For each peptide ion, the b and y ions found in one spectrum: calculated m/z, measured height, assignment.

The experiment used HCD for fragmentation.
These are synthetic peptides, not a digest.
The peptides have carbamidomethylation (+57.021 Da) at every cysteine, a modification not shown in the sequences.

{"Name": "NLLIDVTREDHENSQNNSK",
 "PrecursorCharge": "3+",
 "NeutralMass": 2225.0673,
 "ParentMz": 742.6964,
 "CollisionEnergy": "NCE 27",
 "productMz": [147.1128, 228.1343, 234.1448, 341.2183, 348.1878, 462.2307, 529.2365, 586.7500, 590.2892, 677.3213, 718.3624, 729.3218, 779.8456, 791.3642, 818.8999, 829.3799, 886.8934, 920.4068, 939.9507, 943.4354, 996.9721, 999.9774, 1040.4882, 1057.4657, 1169.6161],
 "I": [3, 51, 4, 49, 4, 6, 5, 2, 4, 5, 3, 7, 9, 10, 2, 21, 48, 8, 3, 100, 3, 84, 2, 10, 5],
 "assignment": ["y1", "b2", "y2", "b3", "y3", "y4", "y9²⁺", "y10²⁺", "y5", "y6", "b12²⁺", "y12²⁺", "y13²⁺", "y7", "b14²⁺", "y14²⁺", "y15²⁺", "y8", "b16²⁺", "y16²⁺", "b17²⁺", "y17²⁺", "b18²⁺", "y9", "b10"]}

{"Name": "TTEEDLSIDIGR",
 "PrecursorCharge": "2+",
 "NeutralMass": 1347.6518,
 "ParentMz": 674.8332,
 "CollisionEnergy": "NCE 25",
 "productMz": [175.1190, 203.1026, 232.1404, 332.1452, 345.2245, 460.2514, 461.1878, 573.3355, 573.7855, 576.2148, 624.3093, 660.3675, 689.2988, 773.4516, 776.3309, 888.4785, 1004.4418, 1017.5211, 1117.5259, 1146.5637, 1247.6113],
 "I": [3, 40, 26, 10, 19, 40, 11, 33, 9, 17, 7, 100, 10, 35, 4, 53, 4, 47, 1, 59, 2],
 "assignment": ["y1", "b2", "y2", "b3", "y3", "y4", "b4", "y5", "y10²⁺", "b5", "y11²⁺", "y6", "b6", "y7", "b7", "y8", "b9", "y9", "b10", "y10", "y11"]}

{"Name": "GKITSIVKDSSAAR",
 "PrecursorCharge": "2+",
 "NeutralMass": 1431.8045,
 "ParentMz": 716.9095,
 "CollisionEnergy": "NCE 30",
 "productMz": [175.1190, 186.1237, 246.1561, 299.2078, 317.1932, 367.6932, 400.2554, 404.2252, 417.2274, 473.7694, 487.2875, 491.2572, 517.2855, 558.8166, 567.8093, 600.3715, 606.2842, 624.3513, 688.3988, 699.4399, 734.3792, 827.5349, 833.4476, 942.5618, 946.5316, 1033.5636, 1116.6259, 1134.6113, 1247.6954, 1258.7002],
 "I": [16, 62, 3, 37, 2, 2, 21, 4, 3, 3, 16, 43, 13, 4, 51, 21, 43, 74, 7, 14, 75, 4, 100, 8, 39, 62, 5, 100, 19, 3],
 "assignment": ["y1", "b2", "y2", "b3", "y3", "y7²⁺", "b4", "y4", "y8²⁺", "y9²⁺", "b5", "y5", "y10²⁺", "b11²⁺", "y11²⁺", "b6", "y6", "y12²⁺", "y13²⁺", "b7", "y7", "b8", "y8", "b9", "y9", "y10", "b11", "y11", "y12", "b13"]}

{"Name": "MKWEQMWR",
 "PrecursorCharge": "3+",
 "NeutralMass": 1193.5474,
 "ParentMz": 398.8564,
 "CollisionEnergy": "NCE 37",
 "productMz": [175.1190, 260.1427, 361.1983, 446.2220, 492.2387, 620.2973, 749.3399, 935.4193],
 "I": [100, 5, 61, 7, 35, 9, 15, 22],
 "assignment": ["y1", "b2", "y2", "b3", "y3", "y4", "y5", "y6"]}

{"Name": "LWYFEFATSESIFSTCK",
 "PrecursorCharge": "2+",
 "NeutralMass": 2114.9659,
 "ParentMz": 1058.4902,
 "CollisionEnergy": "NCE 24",
 "productMz": [147.1128, 300.1707, 307.1435, 408.1911, 463.2340, 495.2232, 610.3024, 642.2916, 739.3450, 755.3756, 842.4077, 886.4134, 908.9086, 957.4505, 971.4503, 1001.9482, 1145.5303, 1159.5299, 1230.5671, 1274.5729, 1377.6355, 1506.6781, 1653.7465, 1816.8098],
 "I": [4, 80, 24, 26, 56, 66, 16, 66, 41, 19, 47, 44, 38, 53, 34, 6, 6, 100, 79, 7, 62, 34, 16, 11],
 "assignment": ["y1", "b2", "y2", "y3", "b3", "y4", "b4", "y5", "b5", "y6", "y7", "b6", "y15²⁺", "b7", "y8", "y16²⁺", "b9", "y10", "y11", "b10", "y12", "y13", "y14", "y15"]}

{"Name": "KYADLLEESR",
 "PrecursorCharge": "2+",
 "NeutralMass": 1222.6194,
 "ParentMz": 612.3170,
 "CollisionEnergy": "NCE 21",
 "productMz": [175.1190, 262.1510, 292.1656, 363.2027, 391.1936, 478.2296, 520.2361, 548.2695, 591.3137, 633.3203, 704.3978, 746.4043, 833.4404, 861.4312, 932.4683, 962.4829, 1049.5150, 1095.5317],
 "I": [3, 54, 29, 9, 14, 30, 18, 9, 13, 31, 11, 42, 8, 21, 67, 27, 1, 100],
 "assignment": ["y1", "y2", "b2", "b3", "y3", "b4", "y4", "y9²⁺", "b5", "y5", "b6", "y6", "b7", "y7", "y8", "b8", "b9", "y9"]}